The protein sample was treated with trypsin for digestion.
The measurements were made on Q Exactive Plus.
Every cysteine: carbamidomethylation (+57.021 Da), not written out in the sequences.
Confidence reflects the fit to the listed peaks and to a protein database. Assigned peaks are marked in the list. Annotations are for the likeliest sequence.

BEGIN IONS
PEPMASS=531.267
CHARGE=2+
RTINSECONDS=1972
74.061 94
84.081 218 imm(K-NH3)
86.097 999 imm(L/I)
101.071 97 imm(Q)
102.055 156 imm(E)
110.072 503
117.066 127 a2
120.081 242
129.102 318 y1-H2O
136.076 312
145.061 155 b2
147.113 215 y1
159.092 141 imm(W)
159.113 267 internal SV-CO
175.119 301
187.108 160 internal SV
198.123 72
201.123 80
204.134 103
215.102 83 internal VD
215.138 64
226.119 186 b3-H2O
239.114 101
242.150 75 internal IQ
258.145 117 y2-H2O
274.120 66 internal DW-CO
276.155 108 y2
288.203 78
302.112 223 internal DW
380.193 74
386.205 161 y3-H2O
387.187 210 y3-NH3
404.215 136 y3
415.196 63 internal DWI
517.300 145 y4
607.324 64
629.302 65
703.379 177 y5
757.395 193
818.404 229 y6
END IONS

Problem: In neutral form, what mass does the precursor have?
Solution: Evaluating 2 × (m/z − 1.00728) gives 1060.519 Da.

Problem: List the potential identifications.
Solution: GSVDWIQEK - 0.99

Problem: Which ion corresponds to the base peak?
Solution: m/z 86.097 is assigned as imm(L/I), that is, the immonium ion of leucine or isoleucine.